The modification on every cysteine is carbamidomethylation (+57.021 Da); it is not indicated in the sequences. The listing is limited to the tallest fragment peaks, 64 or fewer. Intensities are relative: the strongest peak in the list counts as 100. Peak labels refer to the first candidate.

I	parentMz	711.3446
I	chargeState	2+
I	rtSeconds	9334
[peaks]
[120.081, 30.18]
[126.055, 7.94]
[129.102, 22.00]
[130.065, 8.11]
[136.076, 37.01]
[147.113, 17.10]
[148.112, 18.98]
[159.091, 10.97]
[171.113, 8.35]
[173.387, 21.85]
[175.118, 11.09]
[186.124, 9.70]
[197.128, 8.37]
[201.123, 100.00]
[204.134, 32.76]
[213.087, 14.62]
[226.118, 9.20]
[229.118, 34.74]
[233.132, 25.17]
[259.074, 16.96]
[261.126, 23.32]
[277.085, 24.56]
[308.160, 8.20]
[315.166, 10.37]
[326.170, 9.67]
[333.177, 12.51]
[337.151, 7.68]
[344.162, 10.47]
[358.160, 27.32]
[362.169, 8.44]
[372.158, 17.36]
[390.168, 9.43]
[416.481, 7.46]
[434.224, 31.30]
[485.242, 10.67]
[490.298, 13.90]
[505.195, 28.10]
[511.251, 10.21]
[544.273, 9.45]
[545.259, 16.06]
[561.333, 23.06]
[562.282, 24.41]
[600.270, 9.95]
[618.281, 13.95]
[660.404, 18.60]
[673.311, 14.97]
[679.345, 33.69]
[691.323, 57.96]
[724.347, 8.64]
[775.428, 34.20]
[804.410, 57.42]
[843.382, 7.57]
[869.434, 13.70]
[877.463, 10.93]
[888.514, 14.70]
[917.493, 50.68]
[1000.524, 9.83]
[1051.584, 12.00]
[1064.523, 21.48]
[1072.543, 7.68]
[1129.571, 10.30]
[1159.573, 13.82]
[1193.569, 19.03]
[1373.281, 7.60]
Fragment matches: 147.113 y1+ +K; 204.134 y2+ +G; 333.177 y3+ +E; 434.224 y4+ +T; 562.282 y5+ +Q; 691.323 y6+ +E; 804.410 y7+ +L; 917.493 y8+ +L; 1064.523 y9+ +M(ox); 1193.569 y10+ +E; 229.118 b2+ +DL; 358.160 b3+ +E; 505.195 b4+ +M(ox); 618.281 b5+ +L; 129.102 y1-H2O+; 186.124 y2-H2O+; 315.166 y3-H2O+; 544.273 y5-H2O+; 545.259 y5-NH3+; 673.311 y6-H2O+; 1000.524 y9-CH4SO+; 1129.571 y10-CH4SO+; 600.270 b5-H2O+; 201.123 a2+; 679.345 parent-CH4SO++; 233.132 int(M(ox)L-CO); 259.074 int(EM(ox)-H2O); 261.126 int(M(ox)L); 277.085 int(EM(ox)); 372.158 int(LEM(ox)-H2O); 390.168 int(LEM(ox))
Possible peptides:
1) DLEM(ox)LLEQTEGK - almost certain, 99%
PTMs: oxidation on M4
Chemical formula: C59H100N14O24S
Calculated monoisotopic mass: 1420.6756 Da
Mass error: -0.6 ppm
Matched intensity: 64%
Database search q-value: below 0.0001
Neutral mass: 1420.675 Da

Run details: Conditions of this sample: organism: human gut microbiota; material: fecal microbes (stool). Protease used: trypsin. The instrument in this experiment was Orbitrap Fusion; ions were fragmented by HCD.